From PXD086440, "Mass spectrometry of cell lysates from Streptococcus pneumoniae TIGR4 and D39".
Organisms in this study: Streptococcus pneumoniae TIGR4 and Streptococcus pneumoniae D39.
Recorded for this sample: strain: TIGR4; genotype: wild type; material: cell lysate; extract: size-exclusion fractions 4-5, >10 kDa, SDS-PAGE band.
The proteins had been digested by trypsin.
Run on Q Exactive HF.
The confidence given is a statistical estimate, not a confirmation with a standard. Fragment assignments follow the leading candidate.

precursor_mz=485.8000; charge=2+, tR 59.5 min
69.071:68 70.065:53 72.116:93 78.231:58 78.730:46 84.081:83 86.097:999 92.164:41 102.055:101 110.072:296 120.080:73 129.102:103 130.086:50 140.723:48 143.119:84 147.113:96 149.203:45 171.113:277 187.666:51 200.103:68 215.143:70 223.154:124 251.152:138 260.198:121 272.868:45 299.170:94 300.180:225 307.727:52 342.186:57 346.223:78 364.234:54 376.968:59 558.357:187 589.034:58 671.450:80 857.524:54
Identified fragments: 147.113 y1, 260.198 y2, 558.357 y6, 671.450 y7, 857.524 y9, 171.113 b2, 129.102 y1-H2O, 130.086 y1-NH3, 143.119 a2, 200.103 internal GAA, 299.170 internal GAAV, 84.081 immonium K-NH3, 86.097 immonium L/I, 102.055 immonium E
Best match: IGEIGAAVLK (prob. 0.99)
Modifications: none | Chemical formula: C44H79N11O13 | Monoisotopic mass: 969.5859 Da | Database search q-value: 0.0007 | Source protein: Ribonuclease J (rnj, A0A0H2ZMS9) | Residues: 448-457 | Precursor neutral mass: 969.585 Da